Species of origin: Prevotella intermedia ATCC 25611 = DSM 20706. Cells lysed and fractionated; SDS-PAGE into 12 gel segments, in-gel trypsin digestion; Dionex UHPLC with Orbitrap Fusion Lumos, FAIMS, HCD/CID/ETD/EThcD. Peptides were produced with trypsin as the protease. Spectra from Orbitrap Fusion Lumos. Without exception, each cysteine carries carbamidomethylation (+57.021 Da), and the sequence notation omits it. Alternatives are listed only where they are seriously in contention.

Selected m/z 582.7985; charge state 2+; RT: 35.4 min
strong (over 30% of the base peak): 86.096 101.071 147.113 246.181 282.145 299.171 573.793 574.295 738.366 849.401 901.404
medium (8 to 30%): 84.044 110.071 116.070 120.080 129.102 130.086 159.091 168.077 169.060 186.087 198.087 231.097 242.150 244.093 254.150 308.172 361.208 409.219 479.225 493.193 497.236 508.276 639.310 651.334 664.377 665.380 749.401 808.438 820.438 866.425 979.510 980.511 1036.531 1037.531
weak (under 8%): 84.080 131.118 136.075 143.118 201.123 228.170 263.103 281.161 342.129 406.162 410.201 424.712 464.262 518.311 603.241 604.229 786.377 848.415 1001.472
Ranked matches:
* QGLQSE[Methyl]FDVK | strong
Error: +0.2 ppm; Intensity explained: 81%; Backbone bonds with an ion: 9 of 9; Measured neutral mass: 1163.582 Da
Peak annotations:
147.113: y1
246.181: y2
361.208: y3
508.276: y4
651.334: y5
738.366: y6
866.425: y7
979.510: y8
1036.531: y9
186.087: b2
299.171: b3
129.102: y1-H2O
130.086: y1-NH3
228.170: y2-H2O
848.415: y7-H2O
849.401: y7-NH3
424.712: y7-H2O²⁺
168.077: b2-H2O
169.060: b2-NH3
281.161: b3-H2O
282.145: b3-NH3
409.219: b4-H2O
410.201: b4-NH3
497.236: b5-NH3
639.310: b6-H2O
786.377: b7-H2O
901.404: b8-H2O
101.071: a1
573.793: precursor-H2O²⁺
231.097: int(SE[Methyl])
242.150: int(LQ)
263.103: int(FD)
406.162: int(E[Methyl]FD)
493.193: int(SE[Methyl]FD)
84.044: imm. Q-NH3
84.080: imm. K-NH3
86.096: imm. L/I
120.080: imm. F
574.295: precursor-H2O²⁺ iso1
980.511: y8 iso1
1037.531: y9 iso1